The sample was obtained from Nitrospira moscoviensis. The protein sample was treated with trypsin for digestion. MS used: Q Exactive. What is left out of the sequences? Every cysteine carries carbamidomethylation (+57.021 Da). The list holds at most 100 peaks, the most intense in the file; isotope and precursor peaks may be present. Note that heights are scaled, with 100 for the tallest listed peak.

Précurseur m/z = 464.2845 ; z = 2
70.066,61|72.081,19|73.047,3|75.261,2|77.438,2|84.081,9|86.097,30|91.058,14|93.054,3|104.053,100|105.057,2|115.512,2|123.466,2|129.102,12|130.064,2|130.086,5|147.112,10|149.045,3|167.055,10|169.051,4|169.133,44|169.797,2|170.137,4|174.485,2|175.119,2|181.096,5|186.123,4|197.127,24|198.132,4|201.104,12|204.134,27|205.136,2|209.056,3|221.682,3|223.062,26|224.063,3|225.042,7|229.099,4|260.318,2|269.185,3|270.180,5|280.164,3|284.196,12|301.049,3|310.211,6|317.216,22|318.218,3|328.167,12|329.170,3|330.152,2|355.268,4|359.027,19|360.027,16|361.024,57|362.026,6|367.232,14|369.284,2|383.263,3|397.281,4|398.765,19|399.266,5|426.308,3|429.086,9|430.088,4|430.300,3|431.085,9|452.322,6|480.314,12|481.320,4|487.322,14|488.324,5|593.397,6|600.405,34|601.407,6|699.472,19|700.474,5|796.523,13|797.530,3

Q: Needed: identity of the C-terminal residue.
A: K, lysine.

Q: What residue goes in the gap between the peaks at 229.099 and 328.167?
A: The gap is 99.068, which matches valine (V), residue mass 99.068.

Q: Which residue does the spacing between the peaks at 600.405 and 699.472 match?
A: The spacing of 99.067 matches valine (V), whose residue mass is 99.068.

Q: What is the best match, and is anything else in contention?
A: MPVLGILGK - confident, 99%

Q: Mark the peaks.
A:
| m/z | ion |
|---|---|
| 70.07 | imm. P |
| 72.08 | imm. V |
| 84.08 | imm. K-NH3 |
| 86.10 | imm. L/I |
| 104.05 | imm. M |
| 105.06 | imm. M 13C |
| 129.10 | y1-H2O |
| 130.09 | y1-NH3 |
| 147.11 | y1 |
| 169.13 | int(PV-CO) |
| 170.14 | int(PV-CO) 13C |
| 186.12 | y2-H2O |
| 197.13 | int(PV) |
| 198.13 | int(PV) 13C |
| 201.10 | a2 |
| 204.13 | y2 |
| 205.14 | y2 13C |
| 229.10 | b2 |
| 270.18 | int(VLG) |
| 284.20 | int(LGI) |
| 310.21 | int(PVL) |
| 317.22 | y3 |
| 318.22 | y3 13C |
| 328.17 | b3 |
| 329.17 | b3 13C |
| 367.23 | int(PVLG) |
| 383.26 | int(VLGI) |
| 397.28 | int(LGIL) |
| 398.77 | y8 2+ |
| 399.27 | y8 2+ 13C |
| 430.30 | y4 |
| 480.31 | int(PVLGI) |
| 481.32 | int(PVLGI) 13C |
| 487.32 | y5 |
| 488.32 | y5 13C |
| 593.40 | int(PVLGIL) |
| 600.41 | y6 |
| 601.41 | y6 13C |
| 699.47 | y7 |
| 700.47 | y7 13C |
| 796.52 | y8 |
| 797.53 | y8 13C |

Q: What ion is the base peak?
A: The peak at m/z 104.053 is imm. M: the immonium ion of methionine.